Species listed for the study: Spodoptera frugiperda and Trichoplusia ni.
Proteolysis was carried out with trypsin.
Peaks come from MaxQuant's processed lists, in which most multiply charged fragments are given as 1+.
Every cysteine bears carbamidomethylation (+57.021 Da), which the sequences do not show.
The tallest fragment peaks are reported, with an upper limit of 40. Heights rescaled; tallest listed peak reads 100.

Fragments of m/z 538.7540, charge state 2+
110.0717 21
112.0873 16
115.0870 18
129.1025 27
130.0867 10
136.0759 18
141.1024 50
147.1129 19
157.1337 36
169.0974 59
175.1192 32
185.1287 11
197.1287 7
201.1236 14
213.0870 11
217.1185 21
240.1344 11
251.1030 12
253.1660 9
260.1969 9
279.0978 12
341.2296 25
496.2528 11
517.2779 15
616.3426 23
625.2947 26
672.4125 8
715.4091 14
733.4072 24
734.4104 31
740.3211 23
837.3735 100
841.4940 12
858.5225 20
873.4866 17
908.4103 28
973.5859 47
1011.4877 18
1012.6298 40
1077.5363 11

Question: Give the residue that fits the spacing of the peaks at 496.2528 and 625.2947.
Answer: The gap comes to 129.0419. The residue that fits is glutamate (E), residue mass 129.0426.

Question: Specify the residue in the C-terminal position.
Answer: Residue: arginine (R).

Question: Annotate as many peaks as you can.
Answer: 175.1192 [y1 +R], 496.2528 [y4 +TYG], 625.2947 [y5 +E], 740.3211 [y6 +D], 837.3735 [y7 +P], 908.4103 [y8 +A], 169.0974 [b2 +AP], 240.1344 [b3 +A], 141.1024 [a2], 112.0873 [immonium R-NH3], 136.0759 [immonium Y]

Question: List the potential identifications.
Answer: APAPDETYGR (99%)

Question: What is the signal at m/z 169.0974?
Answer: For m/z 169.0974, the assignment is b2: the first 2 residues (AP), charge 1+.